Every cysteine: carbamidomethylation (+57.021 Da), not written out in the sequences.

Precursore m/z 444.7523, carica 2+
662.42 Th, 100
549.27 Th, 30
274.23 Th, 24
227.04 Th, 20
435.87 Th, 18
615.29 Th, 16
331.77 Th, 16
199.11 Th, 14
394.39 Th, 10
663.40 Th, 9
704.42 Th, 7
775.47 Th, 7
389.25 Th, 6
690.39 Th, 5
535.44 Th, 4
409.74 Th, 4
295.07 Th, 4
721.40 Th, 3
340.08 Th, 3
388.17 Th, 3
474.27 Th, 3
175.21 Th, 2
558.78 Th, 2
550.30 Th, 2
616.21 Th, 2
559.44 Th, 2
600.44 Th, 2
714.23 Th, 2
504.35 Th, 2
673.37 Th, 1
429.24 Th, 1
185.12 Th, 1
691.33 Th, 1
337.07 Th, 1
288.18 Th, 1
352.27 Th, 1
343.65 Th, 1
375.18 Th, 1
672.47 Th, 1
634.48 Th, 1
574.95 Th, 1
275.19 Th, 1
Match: ILICDVR (very strong)
Modified residues: only the fixed ones; Molecular formula: C38H69N11O11S; Error: +0.2 ppm; Explained intensity: 80%; Bond coverage: 6 of 6; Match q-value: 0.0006; Measured neutral mass: 887.490 Da
Peak assignments:
y1: 175.21
a2: 199.11
b2: 227.04
y2: 274.23
y5^2+: 331.77
y6^2+: 388.17
y3: 389.25
p-18^2+: 435.87
y4: 549.27
y4 isotope: 550.30
b5: 615.29
b5 isotope: 616.21
y5: 662.42
y5 isotope: 663.40
y6: 775.47

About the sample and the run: Sample origin: Oryza sativa. Proteolytic enzyme: trypsin. Instrument for these spectra: LTQ Orbitrap. Fragments were measured at unit resolution, so match them within 0.5 m/z.